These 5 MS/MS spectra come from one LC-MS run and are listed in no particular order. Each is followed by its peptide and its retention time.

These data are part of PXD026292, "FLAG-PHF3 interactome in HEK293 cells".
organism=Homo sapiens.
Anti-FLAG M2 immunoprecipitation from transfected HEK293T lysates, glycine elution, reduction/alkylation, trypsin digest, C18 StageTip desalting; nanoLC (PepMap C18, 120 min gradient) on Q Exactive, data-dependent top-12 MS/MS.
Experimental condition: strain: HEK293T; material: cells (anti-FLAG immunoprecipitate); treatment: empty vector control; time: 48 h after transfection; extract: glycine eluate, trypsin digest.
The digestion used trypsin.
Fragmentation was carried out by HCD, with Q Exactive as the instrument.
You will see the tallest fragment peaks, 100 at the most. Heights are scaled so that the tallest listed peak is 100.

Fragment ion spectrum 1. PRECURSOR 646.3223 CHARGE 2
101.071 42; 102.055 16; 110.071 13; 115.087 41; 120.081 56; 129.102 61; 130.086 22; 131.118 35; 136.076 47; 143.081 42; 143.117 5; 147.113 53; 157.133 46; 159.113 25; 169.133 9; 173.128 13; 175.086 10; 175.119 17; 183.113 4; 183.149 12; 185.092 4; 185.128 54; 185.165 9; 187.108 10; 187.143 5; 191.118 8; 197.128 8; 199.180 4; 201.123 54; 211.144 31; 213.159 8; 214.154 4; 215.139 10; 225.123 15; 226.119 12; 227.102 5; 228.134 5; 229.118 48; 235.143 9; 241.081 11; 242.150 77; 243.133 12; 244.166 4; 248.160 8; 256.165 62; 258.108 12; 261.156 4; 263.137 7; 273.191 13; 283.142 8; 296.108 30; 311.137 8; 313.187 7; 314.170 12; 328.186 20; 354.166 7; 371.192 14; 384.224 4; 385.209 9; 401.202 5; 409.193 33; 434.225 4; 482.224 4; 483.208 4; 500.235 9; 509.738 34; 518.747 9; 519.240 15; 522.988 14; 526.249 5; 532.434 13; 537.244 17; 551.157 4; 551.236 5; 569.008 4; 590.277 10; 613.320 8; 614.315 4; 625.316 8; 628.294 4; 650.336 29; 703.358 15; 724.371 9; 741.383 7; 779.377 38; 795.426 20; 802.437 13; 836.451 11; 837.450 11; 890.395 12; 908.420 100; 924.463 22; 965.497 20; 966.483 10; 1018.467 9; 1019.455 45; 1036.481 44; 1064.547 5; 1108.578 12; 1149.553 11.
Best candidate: AALQEELQLC(+45.99)K
Match confidence: firm, 99%
Ion assignments: y1 at 147.11 | y2 at 296.11 | y3 at 409.19 | y5 at 650.34 | y6 at 779.38 | y7 at 908.42 | y8 at 1036.48 | y8 2+ at 518.75 | y9 at 1149.55 | b2 at 143.08 | b3 at 256.17 | b4 at 384.22 | y1-H2O at 129.10 | y1-NH3 at 130.09 | y4-H2O at 519.24 | y8-H2O at 1018.47 | y8-NH3 at 1019.46 | y8-H2O 2+ at 509.74 | a2 at 115.09 | int. ALQ at 313.19 | int. LQE at 371.19 | int. LQEE at 500.24 | immonium Q at 101.07 | immonium E at 102.06
Elution time: 128.3 minutes

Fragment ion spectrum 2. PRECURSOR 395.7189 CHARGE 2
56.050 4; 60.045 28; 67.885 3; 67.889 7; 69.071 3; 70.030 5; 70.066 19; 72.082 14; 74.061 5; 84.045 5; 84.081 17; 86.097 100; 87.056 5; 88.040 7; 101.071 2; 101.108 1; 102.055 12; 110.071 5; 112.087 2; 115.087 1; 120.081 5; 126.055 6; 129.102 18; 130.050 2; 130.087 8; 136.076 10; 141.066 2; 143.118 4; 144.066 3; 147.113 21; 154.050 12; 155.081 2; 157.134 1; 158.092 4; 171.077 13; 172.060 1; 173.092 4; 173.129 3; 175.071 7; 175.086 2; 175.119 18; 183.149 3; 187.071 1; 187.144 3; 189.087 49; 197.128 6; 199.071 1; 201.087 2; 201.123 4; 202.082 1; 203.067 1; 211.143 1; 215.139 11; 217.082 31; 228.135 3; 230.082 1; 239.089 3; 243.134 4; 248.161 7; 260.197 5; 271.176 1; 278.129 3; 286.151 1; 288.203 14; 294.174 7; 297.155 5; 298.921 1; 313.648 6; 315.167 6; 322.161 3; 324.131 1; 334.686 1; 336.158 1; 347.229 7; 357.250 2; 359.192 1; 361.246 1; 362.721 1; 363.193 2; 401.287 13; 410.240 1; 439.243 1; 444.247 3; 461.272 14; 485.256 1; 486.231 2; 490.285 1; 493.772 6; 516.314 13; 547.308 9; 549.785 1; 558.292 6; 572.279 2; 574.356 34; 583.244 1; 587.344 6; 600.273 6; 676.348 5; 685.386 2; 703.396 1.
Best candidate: SEINSLK
Match confidence: firm, 99%
Ion assignments: y1 at 147.11 | y2 at 260.20 | y3 at 347.23 | y4 at 461.27 | y5 at 574.36 | y6 at 703.40 | b2 at 217.08 | y1-H2O at 129.10 | y1-NH3 at 130.09 | y4-NH3 at 444.25 | y6-H2O at 685.39 | b2-H2O at 199.07 | a1 at 60.05 | a2 at 189.09 | int. SL-CO at 173.13 | int. SL at 201.12 | int. NS at 202.08 | int. EI-CO at 215.14 | int. IN at 228.14 | int. EI at 243.13 | int. INS-H2O at 297.16 | int. INS at 315.17 | immonium E-H2O at 84.05 | immonium K-NH3 at 84.08 | immonium L/I at 86.10 | immonium N at 87.06 | immonium K at 101.11 | immonium E at 102.06
Elution time: 36.7 minutes

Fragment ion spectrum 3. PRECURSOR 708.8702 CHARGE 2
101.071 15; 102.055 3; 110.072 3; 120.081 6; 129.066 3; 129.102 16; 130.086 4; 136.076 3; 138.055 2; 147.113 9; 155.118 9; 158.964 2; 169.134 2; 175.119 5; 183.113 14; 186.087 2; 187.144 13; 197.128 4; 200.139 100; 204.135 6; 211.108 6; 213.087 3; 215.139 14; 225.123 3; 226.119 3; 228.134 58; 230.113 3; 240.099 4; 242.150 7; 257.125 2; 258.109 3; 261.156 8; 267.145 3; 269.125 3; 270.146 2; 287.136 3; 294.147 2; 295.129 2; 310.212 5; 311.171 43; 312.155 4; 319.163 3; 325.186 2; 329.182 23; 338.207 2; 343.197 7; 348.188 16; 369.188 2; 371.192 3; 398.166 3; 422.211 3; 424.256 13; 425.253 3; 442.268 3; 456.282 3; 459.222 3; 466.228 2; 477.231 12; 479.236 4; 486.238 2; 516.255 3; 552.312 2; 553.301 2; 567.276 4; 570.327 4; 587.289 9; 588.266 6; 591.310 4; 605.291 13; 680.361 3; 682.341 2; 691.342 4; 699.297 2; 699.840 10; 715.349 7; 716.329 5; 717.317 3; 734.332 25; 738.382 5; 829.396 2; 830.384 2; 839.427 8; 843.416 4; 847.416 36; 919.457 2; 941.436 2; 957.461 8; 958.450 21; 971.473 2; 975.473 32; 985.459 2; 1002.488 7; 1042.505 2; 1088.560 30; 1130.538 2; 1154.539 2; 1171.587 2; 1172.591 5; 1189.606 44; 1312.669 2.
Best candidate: NLTLQLEQESNK
Match confidence: firm, 99%
Ion assignments: y1 at 147.11 | y2 at 261.16 | y3 at 348.19 | y4 at 477.23 | y5 at 605.29 | y6 at 734.33 | y7 at 847.42 | y8 at 975.47 | y9 at 1088.56 | y10 at 1189.61 | b2 at 228.13 | b3 at 329.18 | b4 at 442.27 | b5 at 570.33 | y1-H2O at 129.10 | y1-NH3 at 130.09 | y4-H2O at 459.22 | y5-NH3 at 588.27 | y7-NH3 at 830.38 | y8-H2O at 957.46 | y8-NH3 at 958.45 | y8-H2O 2+ at 479.24 | y10-H2O at 1171.59 | b2-NH3 at 211.11 | b3-H2O at 311.17 | b3-NH3 at 312.16 | b4-H2O at 424.26 | b5-H2O at 552.31 | b5-NH3 at 553.30 | a2 at 200.14 | int. LT-CO at 187.14 | int. LT-H2O at 197.13 | int. LT at 215.14 | int. EQ-CO at 230.11 | int. EQ-H2O at 240.10 | int. LQ at 242.15 | int. EQ at 258.11 | int. TLQ-H2O at 325.19 | int. TLQ at 343.20 | int. QLE at 371.19 | int. LTLQ at 456.28 | immonium Q at 101.07 | immonium E at 102.06
Probable co-eluting peptide: RPDFAQQQAM(+15.99)QQLTFDGK (3+), giving y2 at 204.14 | y3 at 319.16 | b3 at 369.19 | y4 at 466.23 | b4 at 516.26 | y5 at 567.28 | y6 at 680.36 | b6 at 715.35 | b7 at 843.42 | b8 at 971.47 | b9 at 1042.51
Elution time: 89.3 minutes

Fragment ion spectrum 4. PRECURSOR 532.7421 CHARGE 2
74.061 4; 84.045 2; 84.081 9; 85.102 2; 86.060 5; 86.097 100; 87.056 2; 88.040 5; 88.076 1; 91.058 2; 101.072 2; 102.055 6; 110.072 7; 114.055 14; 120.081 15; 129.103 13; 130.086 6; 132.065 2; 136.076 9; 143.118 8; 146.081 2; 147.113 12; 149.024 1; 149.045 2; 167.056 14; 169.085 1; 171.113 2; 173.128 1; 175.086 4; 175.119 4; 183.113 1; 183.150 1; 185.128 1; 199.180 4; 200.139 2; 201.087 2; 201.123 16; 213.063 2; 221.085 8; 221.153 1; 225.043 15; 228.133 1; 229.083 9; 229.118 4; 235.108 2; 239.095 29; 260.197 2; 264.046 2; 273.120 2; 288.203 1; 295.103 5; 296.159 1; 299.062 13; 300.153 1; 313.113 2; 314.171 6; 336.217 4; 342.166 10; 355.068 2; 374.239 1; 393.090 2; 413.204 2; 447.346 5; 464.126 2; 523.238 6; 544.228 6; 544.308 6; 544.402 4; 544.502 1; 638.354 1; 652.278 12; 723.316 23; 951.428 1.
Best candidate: (+42.01)-ADLAEC(+45.99)NIK
Match confidence: firm, 99%
Ion assignments: y1 at 147.11 | y2 at 260.20 | y3 at 374.24 | y4 at 523.24 | y5 at 652.28 | y6 at 723.32 | y8 at 951.43 | b1 at 114.06 | b2 at 229.08 | b3 at 342.17 | b4 at 413.20 | y1-H2O at 129.10 | y1-NH3 at 130.09 | a1 at 86.06 | a2 at 201.09 | a3 at 314.17 | int. LA at 185.13 | int. NI-CO at 200.14 | int. DL-CO at 201.12 | int. NI at 228.13 | int. DL at 229.12 | int. C(+45.99)N at 264.05 | int. DLA at 300.15 | int. EC(+45.99)N at 393.09 | int. AEC(+45.99)N at 464.13 | immonium E-H2O at 84.05 | immonium K-NH3 at 84.08 | immonium L/I at 86.10 | immonium N at 87.06 | immonium D at 88.04 | immonium E at 102.06
Elution time: 142.6 minutes

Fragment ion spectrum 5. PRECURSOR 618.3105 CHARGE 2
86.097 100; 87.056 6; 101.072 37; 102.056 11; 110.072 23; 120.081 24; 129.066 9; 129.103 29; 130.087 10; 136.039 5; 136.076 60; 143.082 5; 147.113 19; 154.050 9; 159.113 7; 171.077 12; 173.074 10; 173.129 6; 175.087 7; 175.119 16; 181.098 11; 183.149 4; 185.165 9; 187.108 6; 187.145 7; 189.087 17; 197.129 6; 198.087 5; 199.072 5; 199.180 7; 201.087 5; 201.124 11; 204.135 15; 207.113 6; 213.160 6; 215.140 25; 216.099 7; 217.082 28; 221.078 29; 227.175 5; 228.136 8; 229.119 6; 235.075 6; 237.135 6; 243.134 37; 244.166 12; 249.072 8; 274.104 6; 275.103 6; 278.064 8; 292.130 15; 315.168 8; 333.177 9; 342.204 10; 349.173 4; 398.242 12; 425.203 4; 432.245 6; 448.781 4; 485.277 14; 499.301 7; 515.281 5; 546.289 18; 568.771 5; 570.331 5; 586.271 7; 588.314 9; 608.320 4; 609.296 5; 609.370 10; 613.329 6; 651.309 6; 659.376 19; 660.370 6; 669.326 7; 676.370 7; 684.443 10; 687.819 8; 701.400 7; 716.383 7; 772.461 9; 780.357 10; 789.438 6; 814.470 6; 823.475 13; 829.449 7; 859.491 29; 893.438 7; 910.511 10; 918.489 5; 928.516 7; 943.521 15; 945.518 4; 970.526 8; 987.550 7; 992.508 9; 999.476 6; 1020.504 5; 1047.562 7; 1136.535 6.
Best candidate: VC(+45.99)QSLINVEGK
Match confidence: firm, 98%
Ion assignments: y1 at 147.11 | y2 at 204.14 | y3 at 333.18 | y4 at 432.25 | y5 at 546.29 | y6 at 659.38 | y7 at 772.46 | y8 at 859.49 | y9 at 987.55 | y10 at 1136.54 | y10 2+ at 568.77 | b2 at 249.07 | y1-H2O at 129.10 | y1-NH3 at 130.09 | y2-NH3 at 187.11 | y3-H2O at 315.17 | y9-NH3 at 970.53 | y9-H2O 2+ at 485.28 | a2 at 221.08 | immonium L/I at 86.10 | immonium N at 87.06 | immonium Q at 101.07 | immonium E at 102.06
Elution time: 100.9 minutes